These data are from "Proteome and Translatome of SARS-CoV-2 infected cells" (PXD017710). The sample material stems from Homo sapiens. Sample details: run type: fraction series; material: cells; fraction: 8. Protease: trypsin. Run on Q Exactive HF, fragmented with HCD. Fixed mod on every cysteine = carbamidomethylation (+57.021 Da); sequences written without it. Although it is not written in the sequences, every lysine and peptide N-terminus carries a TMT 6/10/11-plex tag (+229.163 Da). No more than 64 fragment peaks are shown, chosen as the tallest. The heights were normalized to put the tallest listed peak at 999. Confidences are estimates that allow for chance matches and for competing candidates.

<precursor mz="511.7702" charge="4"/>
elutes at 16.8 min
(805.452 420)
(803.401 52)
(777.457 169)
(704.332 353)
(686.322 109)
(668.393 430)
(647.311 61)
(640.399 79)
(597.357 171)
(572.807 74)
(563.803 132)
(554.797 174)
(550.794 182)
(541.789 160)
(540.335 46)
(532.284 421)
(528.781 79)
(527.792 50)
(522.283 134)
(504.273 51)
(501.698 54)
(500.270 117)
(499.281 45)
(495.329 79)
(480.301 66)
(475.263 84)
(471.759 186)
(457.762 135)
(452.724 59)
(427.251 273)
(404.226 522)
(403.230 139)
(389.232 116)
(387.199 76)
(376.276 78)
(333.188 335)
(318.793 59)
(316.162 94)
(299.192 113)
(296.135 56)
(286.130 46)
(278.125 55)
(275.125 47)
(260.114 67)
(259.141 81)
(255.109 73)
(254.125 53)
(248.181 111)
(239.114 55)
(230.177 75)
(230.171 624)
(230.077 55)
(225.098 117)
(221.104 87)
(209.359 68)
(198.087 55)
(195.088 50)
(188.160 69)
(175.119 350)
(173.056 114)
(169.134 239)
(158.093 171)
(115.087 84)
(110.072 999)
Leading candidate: S[Dehydrated]QLGAHHTTPVGDGAAGTR
Estimated confidence: fairly confident
Other contenders: none in contention
Theoretical neutral mass: 2043.0449 Da; Explained intensity: 72%; Cleavages seen: 17 of 18; Organism: Homo sapiens; Observed mass: 2043.052 Da; Residues the ladder does not order: G17-T18
Identified fragments: 110.072 -> Imm-H; 158.093 -> y1-NH3; 173.056 -> int(GD); 175.119 -> y1; 221.104 -> int(HT-H2O); 230.077 -> int(GDG); 230.171 -> whole tag; 239.114 -> int(HT); 259.141 -> y2-NH3; 275.125 -> int(HH); 299.192 -> b1; 316.162 -> y3-NH3; 333.188 -> y3; 387.199 -> y4-NH3; 403.230 -> b6++; 404.226 -> y4; 427.251 -> b2; 471.759 -> b7++; 475.263 -> y5; 522.283 -> b8++; 532.284 -> y6; 540.335 -> b3; 563.803 -> b9-H2O++; 572.807 -> b9++; 597.357 -> b4; 640.399 -> a5; 647.311 -> y7; 668.393 -> b5; 686.322 -> y8-H2O; 704.332 -> y8; 777.457 -> a6; 803.401 -> y9; 805.452 -> b6